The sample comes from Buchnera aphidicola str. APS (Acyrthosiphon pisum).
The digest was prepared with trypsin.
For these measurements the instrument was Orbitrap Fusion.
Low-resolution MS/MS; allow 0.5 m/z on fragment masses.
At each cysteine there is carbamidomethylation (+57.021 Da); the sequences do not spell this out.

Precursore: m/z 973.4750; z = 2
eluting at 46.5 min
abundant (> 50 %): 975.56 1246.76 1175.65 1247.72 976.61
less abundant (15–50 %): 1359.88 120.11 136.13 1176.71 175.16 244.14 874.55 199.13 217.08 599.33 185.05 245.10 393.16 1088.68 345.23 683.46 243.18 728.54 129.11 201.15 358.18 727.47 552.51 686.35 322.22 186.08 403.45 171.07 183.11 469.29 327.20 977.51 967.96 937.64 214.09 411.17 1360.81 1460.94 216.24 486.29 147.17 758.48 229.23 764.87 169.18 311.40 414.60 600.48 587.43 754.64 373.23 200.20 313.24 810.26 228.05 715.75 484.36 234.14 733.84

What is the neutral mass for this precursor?
M = (m/z − 1.00728) × 2 = 1944.935 Da.

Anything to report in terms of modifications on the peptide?
Modifications to report: none.

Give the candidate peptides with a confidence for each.
NENQTLASITFQNYFR, near certain

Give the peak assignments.
y1 = 175.16; y2 = 322.22; y4 = 599.33; y5 = 727.47; y6 = 874.55; y7 = 975.56; y8 = 1088.68; y9 = 1175.65; y10 = 1246.76; y11 = 1359.88; y12 = 1460.94; b2 = 244.14; b3 = 358.18; b4 = 486.29; b5 = 587.43; b4-NH3 = 469.29; b6-NH3 = 683.46; a2 = 216.24; imm(F) = 120.11; imm(Y) = 136.13; y7 M+1 = 976.61; y9 M+1 = 1176.71; y10 M+1 = 1247.72; y11 M+1 = 1360.81